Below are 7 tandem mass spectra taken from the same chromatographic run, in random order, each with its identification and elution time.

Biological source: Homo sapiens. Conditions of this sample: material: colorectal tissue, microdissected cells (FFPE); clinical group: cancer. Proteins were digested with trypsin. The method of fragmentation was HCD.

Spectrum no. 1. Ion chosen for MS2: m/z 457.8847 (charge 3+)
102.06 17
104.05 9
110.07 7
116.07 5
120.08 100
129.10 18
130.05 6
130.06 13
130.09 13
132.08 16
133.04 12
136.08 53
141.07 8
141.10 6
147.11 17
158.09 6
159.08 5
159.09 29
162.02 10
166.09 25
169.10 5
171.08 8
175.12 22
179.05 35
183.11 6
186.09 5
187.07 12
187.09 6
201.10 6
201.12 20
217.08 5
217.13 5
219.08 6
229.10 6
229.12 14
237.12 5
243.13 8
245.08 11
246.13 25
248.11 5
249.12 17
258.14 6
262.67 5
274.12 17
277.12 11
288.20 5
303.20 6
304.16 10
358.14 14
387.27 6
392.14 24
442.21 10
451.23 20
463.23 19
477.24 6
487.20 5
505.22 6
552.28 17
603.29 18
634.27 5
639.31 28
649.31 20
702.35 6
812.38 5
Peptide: FEDLEVSTFER [high]
Peaks accounted for: 120.08 = Imm-F; 639.31 = y5; 392.14 = b3; 175.12 = y1; 451.23 = y3; 102.06 = Imm-E; 552.28 = y4; 249.12 = a2; 277.12 = b2; 304.16 = y2; 505.22 = b4; 158.09 = y1-NH3; 487.20 = int. EDLE; 634.27 = b5
Recorded at 132.2 min

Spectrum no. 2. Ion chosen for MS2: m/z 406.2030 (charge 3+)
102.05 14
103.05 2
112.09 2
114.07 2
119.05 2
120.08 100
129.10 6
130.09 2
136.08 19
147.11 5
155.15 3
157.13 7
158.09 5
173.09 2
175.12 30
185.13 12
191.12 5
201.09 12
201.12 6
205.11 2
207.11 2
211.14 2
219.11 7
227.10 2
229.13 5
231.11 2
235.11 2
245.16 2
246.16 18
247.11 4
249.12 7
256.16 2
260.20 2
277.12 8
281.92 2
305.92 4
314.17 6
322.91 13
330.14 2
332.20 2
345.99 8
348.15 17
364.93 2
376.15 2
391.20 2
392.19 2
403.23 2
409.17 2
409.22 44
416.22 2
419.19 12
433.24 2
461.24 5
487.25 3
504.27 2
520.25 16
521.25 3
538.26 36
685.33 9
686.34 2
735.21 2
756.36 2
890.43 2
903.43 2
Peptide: IAEFAFEYAR [high]
Peaks accounted for: 120.08 = Imm-F; 409.22 = y3; 538.26 = y4; 175.12 = y1; 136.08 = Imm-Y; 246.16 = y2; 348.15 = int. AEF; 520.25 = y4-H2O; 102.05 = Imm-E; 419.19 = int. AEFA; 185.13 = b2; 201.09 = int. AE; 685.33 = y5; 277.12 = int. EF; 249.12 = int. EF-CO; 157.13 = a2; 219.11 = int. FA; 314.17 = b3; 229.13 = y2-NH3; 191.12 = int. FA-CO; 158.09 = y1-NH3; 461.24 = b4; 207.11 = int. YA-CO; 173.09 = int. AE-CO; 392.19 = y3-NH3; 205.11 = y3++; 112.09 = Imm-R-NH3; 903.43 = y7; 235.11 = int. YA; 330.14 = int. AEF-H2O; 433.24 = a4
Recorded at 135.9 min

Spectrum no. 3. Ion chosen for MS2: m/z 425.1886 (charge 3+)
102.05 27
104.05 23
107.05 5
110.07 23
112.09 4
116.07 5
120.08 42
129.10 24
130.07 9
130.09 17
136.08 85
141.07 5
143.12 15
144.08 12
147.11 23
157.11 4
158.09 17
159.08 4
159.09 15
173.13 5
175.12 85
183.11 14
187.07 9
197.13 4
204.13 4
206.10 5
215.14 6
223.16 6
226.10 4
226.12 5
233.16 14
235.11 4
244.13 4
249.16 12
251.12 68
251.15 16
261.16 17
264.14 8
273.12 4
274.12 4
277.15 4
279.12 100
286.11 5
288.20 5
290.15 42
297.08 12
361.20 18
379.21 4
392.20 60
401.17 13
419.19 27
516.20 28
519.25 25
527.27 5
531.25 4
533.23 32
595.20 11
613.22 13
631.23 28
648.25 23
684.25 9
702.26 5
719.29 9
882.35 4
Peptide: MFLYADNEDR [high]
Peaks accounted for: 279.12 = b2; 136.08 = Imm-Y; 175.12 = y1; 251.12 = a2; 392.20 = b3; 120.08 = Imm-F; 290.15 = y2; 533.23 = y4; 516.20 = y4-NH3; 631.23 = y5-NH3; 419.19 = y3; 102.05 = Imm-E; 648.25 = y5; 104.05 = Imm-M; 261.16 = int. FL; 158.09 = y1-NH3; 233.16 = int. FL-CO; 401.17 = y3-H2O; 249.16 = int. LY-CO; 719.29 = y6; 187.07 = int. AD; 702.26 = y6-NH3; 273.12 = y2-NH3; 882.35 = y7; 235.11 = int. YA; 112.09 = Imm-R-NH3; 277.15 = int. LY; 157.11 = y1-H2O; 159.08 = int. AD-CO
Recorded at 102.9 min

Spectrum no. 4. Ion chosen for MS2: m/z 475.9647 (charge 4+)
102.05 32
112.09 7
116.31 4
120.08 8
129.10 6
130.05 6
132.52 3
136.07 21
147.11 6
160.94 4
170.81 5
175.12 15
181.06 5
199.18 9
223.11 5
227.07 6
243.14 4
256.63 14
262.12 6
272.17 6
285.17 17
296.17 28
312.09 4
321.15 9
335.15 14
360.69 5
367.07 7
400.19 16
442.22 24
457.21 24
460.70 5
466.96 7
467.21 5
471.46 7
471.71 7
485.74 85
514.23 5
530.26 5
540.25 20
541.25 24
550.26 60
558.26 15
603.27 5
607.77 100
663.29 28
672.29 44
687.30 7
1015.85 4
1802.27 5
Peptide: RQN[Deamidated]GTEDESYEYRPR [high]
Peaks accounted for: 607.77 = y9++; 485.74 = y7++; 550.26 = y8++; 672.29 = y10++; 102.05 = Imm-E; 296.17 = y4++; 663.29 = y10-H2O++; 442.22 = y6++; 457.21 = b4; 541.25 = y8-H2O++; 136.07 = Imm-Y; 540.25 = b5-H2O; 285.17 = b2; 400.19 = b3; 558.26 = b5; 175.12 = y1; 335.15 = b6-H2O++; 687.30 = b6; 471.71 = precursor-NH3++++; 112.09 = Imm-R-NH3; 471.46 = precursor-H2O++++; 272.17 = y2; 360.69 = y5++
Recorded at 49.4 min

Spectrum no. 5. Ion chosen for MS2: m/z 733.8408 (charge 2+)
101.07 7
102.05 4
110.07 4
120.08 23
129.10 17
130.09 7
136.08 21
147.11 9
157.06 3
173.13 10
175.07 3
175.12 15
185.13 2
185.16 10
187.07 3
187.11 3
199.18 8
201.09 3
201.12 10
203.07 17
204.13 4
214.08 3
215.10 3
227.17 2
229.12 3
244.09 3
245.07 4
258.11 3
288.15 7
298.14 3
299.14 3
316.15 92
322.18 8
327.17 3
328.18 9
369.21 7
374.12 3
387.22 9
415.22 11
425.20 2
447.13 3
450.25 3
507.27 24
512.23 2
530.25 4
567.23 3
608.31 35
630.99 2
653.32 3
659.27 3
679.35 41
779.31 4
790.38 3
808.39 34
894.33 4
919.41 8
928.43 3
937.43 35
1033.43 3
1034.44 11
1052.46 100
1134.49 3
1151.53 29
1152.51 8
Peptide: SDLVN[Deamidated]EEATGQFR [high]
Peaks accounted for: 1052.46 = y9; 316.15 = b3; 679.35 = y6; 937.43 = y8; 608.31 = y5; 808.39 = y7; 1151.53 = y10; 507.27 = y4; 120.08 = Imm-F; 203.07 = b2; 175.12 = y1; 415.22 = b4; 201.12 = int. DL-CO; 328.18 = int. DLV; 387.22 = a4; 322.18 = y2; 101.07 = Imm-Q; 288.15 = a3; 245.07 = int. N[Deamidated]E; 530.25 = b5; 102.05 = Imm-E; 229.12 = int. DL; 187.11 = int. VN[Deamidated]-CO; 201.09 = int. EA; 374.12 = int. N[Deamidated]EE; 450.25 = y3; 175.07 = a2; 215.10 = int. VN[Deamidated]; 790.38 = y7-H2O; 298.14 = b3-H2O; 512.23 = b5-H2O
Recorded at 103.0 min

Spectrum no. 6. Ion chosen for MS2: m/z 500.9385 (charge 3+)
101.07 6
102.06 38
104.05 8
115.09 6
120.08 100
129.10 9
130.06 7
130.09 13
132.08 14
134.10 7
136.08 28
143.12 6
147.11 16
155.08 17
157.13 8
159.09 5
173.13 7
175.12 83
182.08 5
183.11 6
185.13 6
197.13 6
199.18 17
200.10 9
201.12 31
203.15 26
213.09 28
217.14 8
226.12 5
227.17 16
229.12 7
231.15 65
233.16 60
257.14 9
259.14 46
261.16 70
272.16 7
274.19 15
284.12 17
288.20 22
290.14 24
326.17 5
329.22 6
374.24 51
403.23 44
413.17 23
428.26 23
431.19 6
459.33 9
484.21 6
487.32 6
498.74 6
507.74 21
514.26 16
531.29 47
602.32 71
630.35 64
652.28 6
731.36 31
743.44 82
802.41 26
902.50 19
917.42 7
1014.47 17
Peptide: FLLLPDAEAQLDR [high]
Peaks accounted for: 120.08 = Imm-F; 175.12 = y1; 602.32 = y5; 261.16 = b2; 233.16 = a2; 374.24 = b3; 531.29 = y4; 403.23 = y3; 102.06 = Imm-E; 201.12 = int. LD-CO; 731.36 = y6; 213.09 = int. PD; 802.41 = y7; 290.14 = y2; 413.17 = int. PDAE; 507.74 = y9++; 199.18 = int. LL-CO; 284.12 = int. PDA; 227.17 = int. LL; 514.26 = y4-NH3; 459.33 = a4; 257.14 = y4-H2O++; 200.10 = int. AQ; 917.42 = y8; 229.12 = int. LD; 487.32 = b4; 101.07 = Imm-Q; 484.21 = int. PDAEA; 498.74 = y9-H2O++; 326.17 = int. LPD
Recorded at 181.7 min

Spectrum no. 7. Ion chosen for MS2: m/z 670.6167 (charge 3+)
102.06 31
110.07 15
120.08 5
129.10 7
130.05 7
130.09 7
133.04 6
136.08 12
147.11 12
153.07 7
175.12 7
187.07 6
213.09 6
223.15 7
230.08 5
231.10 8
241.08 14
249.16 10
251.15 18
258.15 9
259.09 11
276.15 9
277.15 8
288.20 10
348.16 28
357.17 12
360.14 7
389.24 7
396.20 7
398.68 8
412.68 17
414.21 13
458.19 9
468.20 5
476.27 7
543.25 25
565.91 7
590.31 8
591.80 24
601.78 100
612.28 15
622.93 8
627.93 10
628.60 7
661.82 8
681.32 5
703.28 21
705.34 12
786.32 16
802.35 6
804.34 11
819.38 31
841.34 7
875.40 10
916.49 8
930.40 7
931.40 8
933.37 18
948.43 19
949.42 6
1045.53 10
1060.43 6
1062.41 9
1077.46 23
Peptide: HLYEC[Carbamidomethyl]TEEENDNSLEK [high]
Peaks accounted for: 102.06 = Imm-E; 819.38 = y7; 543.25 = b4; 1077.46 = y9; 703.28 = b5; 948.43 = y8; 251.15 = b2; 933.37 = b7; 786.32 = b6-H2O; 110.07 = Imm-H; 241.08 = int. EE-H2O; 414.21 = b3; 136.08 = Imm-Y; 147.11 = y1; 705.34 = y6; 259.09 = int. EE; 804.34 = b6; 249.16 = int. LY-CO; 258.15 = y2-H2O; 458.19 = b7-H2O++; 276.15 = y2; 1062.41 = b8; 231.10 = int. TE; 590.31 = y5; 277.15 = int. LY; 931.40 = y8-NH3; 130.09 = y1-NH3; 389.24 = y3; 223.15 = a2; 360.14 = int. TEE; 129.10 = y1-H2O; 476.27 = y4; 930.40 = y8-H2O; 396.20 = b3-H2O; 802.35 = y7-NH3; 133.04 = Imm-C(cam); 1060.43 = y9-NH3; 213.09 = int. TE-H2O; 230.08 = int. ND
Recorded at 66.2 min